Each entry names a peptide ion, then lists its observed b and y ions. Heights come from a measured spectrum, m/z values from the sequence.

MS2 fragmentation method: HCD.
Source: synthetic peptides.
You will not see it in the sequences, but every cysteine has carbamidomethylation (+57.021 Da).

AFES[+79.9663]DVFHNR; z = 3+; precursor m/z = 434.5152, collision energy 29
-----
175.119 33 = y1,
213.614 18 = y3(2+),
219.113 19 = b2,
287.148 31 = y4(2+),
289.162 55 = y2,
336.682 18 = y5(2+),
426.221 91 = y3,
573.289 100 = y4,
672.358 33 = y5,
787.385 9 = y6
-----

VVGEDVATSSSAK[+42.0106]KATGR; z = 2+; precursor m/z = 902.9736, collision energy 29
-----
199.144 19 = b2,
232.140 6 = y2,
256.166 7 = b3,
333.188 7 = y3,
404.225 23 = y4,
500.235 39 = b5,
532.320 16 = y5,
568.307 6 = y11(2+),
599.304 7 = b6,
603.826 8 = y12(2+),
653.360 21 = y13(2+),
670.341 6 = b7,
710.873 19 = y14(2+),
773.463 9 = y7,
775.394 5 = y15(2+),
803.905 94 = y16(2+),
853.439 16 = y17(2+),
858.420 7 = b9,
860.495 24 = y8,
947.527 33 = y9,
1034.559 60 = y10,
1135.607 86 = y11,
1206.644 100 = y12,
1305.712 16 = y13,
1420.739 23 = y14,
1606.803 7 = y16
-----

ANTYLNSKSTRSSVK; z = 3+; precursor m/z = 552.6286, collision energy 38
-----
147.113 50 = y1,
186.087 61 = b2,
246.181 9 = y2,
287.135 20 = b3,
333.213 3 = y3,
382.717 3 = y7(2+),
420.245 7 = y4,
446.764 10 = y8(2+),
490.280 30 = y9(2+),
547.302 80 = y10(2+),
576.346 4 = y5,
603.844 100 = y11(2+),
677.394 19 = y6,
685.375 62 = y12(2+),
735.899 49 = y13(2+),
764.426 69 = y7,
792.921 9 = y14(2+),
892.521 26 = y8,
979.553 34 = y9,
1093.596 40 = y10,
1206.680 18 = y11
-----

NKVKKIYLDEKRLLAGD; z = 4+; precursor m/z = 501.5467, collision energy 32
-----
134.045 100 = y1,
191.066 59 = y2,
243.145 19 = b2,
262.103 10 = y3,
299.705 12 = b5(2+),
342.214 19 = b3,
356.247 12 = b6(2+),
375.187 1 = y4,
386.737 15 = y7(2+),
437.779 6 = b7(2+),
451.259 51 = y8(2+),
470.309 3 = b4,
494.321 6 = b8(2+),
505.972 7 = b12(3+),
508.772 6 = y9(2+),
511.959 3 = y13(3+),
543.666 6 = b13(3+),
551.835 31 = b9(2+),
554.658 4 = y14(3+),
565.314 12 = y10(2+),
581.361 17 = b14(3+),
587.680 16 = y15(3+),
598.404 4 = b5,
605.040 24 = b15(3+),
616.356 4 = b10(2+),
624.047 31 = b16(3+),
630.379 12 = y16(3+),
644.373 8 = y6,
646.846 33 = y11(2+),
703.388 21 = y12(2+),
758.454 3 = b12(2+),
767.435 13 = y13(2+),
772.468 5 = y7,
814.996 8 = b13(2+),
831.483 6 = y14(2+),
901.510 2 = y8,
1016.537 4 = y9,
1102.662 4 = b9,
1129.621 2 = y10,
1292.684 2 = y11
-----

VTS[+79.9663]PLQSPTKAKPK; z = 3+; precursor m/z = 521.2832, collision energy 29
-----
147.113 15 = y1,
201.123 21 = b2,
244.166 20 = y2,
368.122 5 = b3,
372.261 3 = y3,
385.250 6 = y7(2+),
428.766 7 = y8(2+),
492.795 13 = y9(2+),
549.338 19 = y10(2+),
597.864 100 = y11(2+),
681.363 39 = y12(2+),
731.887 22 = y13(2+),
769.493 7 = y7,
856.525 11 = y8,
984.584 9 = y9
-----

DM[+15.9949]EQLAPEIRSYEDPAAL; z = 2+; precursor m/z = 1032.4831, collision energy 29
-----
132.102 2 = y1,
203.139 11 = y2,
263.070 59 = b2,
274.176 3 = y3,
371.229 62 = y4,
392.112 42 = b3,
486.256 9 = y5,
520.171 81 = b4,
633.255 70 = b5,
704.292 50 = b6,
847.372 4 = b14(2+),
895.899 4 = b15(2+),
931.417 9 = b16(2+),
966.936 9 = b17(2+),
1021.495 19 = y9,
1043.471 3 = b9,
1134.579 12 = y10,
1199.573 3 = b10,
1263.622 2 = y11,
1360.674 100 = y12,
1431.711 29 = y13,
1449.668 3 = b12,
1544.796 5 = y14
-----

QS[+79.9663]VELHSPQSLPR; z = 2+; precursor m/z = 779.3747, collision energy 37
-----
175.119 11 = y1,
272.172 27 = y2,
385.256 6 = y3,
461.249 16 = y8(2+),
472.288 9 = y4,
517.791 4 = y9(2+),
600.346 3 = y5,
697.399 94 = y6,
784.431 100 = y7,
921.490 73 = y8,
1034.574 30 = y9,
1163.617 16 = y10
-----

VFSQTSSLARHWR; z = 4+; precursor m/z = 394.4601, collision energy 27
-----
175.119 17 = y1,
247.144 17 = b2,
309.175 1 = y7(3+),
327.683 1 = y4(2+),
334.176 4 = b3,
361.198 4 = y2,
363.201 19 = y5(2+),
419.743 24 = y6(2+),
462.235 3 = b4,
463.259 100 = y7(2+),
467.574 2 = b12(3+),
498.257 15 = y3,
506.775 78 = y8(2+),
539.288 10 = b10(2+),
557.299 53 = y9(2+),
621.329 20 = y10(2+),
664.845 23 = y11(2+)
-----

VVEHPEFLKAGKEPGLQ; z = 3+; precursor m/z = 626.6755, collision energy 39
-----
147.076 100 = y1,
199.144 23 = b2,
260.160 16 = y2,
317.182 4 = y3,
414.235 67 = y4,
464.267 2 = y9(2+),
465.246 23 = b4,
543.277 3 = y5,
668.375 9 = b12(2+),
671.372 10 = y6,
691.341 12 = b6,
707.390 6 = y13(2+),
728.394 9 = y7,
799.431 11 = y8,
838.409 13 = b7,
927.526 6 = y9,
951.493 6 = b8,
1040.610 2 = y10,
1187.678 3 = y11,
1413.774 3 = y13
-----

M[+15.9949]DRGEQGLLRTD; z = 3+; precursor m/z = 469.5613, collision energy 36
-----
134.045 2 = y1,
235.092 7 = y2,
303.121 4 = b5(2+),
309.184 1 = y5(2+),
391.194 27 = y3,
395.661 1 = b7(2+),
419.171 2 = b3,
476.192 3 = b4,
504.278 100 = y4,
572.807 4 = y10(2+),
605.235 25 = b5,
617.362 21 = y5,
630.321 4 = y11(2+),
674.383 56 = y6,
733.293 2 = b6,
790.315 14 = b7,
802.442 3 = y7
-----

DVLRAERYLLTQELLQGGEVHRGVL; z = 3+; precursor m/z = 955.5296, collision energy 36
-----
132.102 13 = y1,
215.103 60 = b2,
328.187 67 = b3,
405.235 13 = y7(2+),
420.738 53 = b7(2+),
444.293 37 = y4,
484.288 23 = b4,
502.270 13 = b8(2+),
558.812 13 = b9(2+),
581.352 33 = y5,
615.354 10 = b10(2+),
665.878 13 = b11(2+),
680.420 47 = y6,
684.367 27 = b6,
729.907 17 = b12(2+),
794.428 100 = b13(2+),
809.463 10 = y7,
850.970 37 = b14(2+),
866.484 27 = y8,
907.512 20 = b15(2+),
923.506 93 = y9
-----

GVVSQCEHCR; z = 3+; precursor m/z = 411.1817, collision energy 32
-----
157.097 30 = b2,
175.119 22 = y1,
236.608 6 = y3(2+),
256.166 4 = b3,
301.129 1 = y4(2+),
335.150 39 = y2,
381.145 22 = y5(2+),
445.174 7 = y6(2+),
472.209 48 = y3,
488.690 82 = y7(2+),
529.213 5 = b9(2+),
538.224 15 = y8(2+),
601.251 39 = y4,
761.282 100 = y5,
889.340 19 = y6,
976.372 21 = y7
-----

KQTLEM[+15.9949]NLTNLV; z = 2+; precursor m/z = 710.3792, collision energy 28
-----
118.086 3 = y1,
231.170 28 = y2,
257.161 5 = b2,
345.213 6 = y3,
358.208 5 = b3,
431.210 10 = b7(2+),
446.261 4 = y4,
471.293 12 = b4,
487.752 18 = b8(2+),
538.276 21 = b9(2+),
595.298 32 = b10(2+),
600.335 8 = b5,
651.840 100 = b11(2+),
747.371 8 = b6,
820.423 2 = y7,
861.413 18 = b7,
949.466 1 = y8,
974.498 30 = b8,
1075.545 20 = b9,
1189.588 36 = b10,
1302.672 2 = b11
-----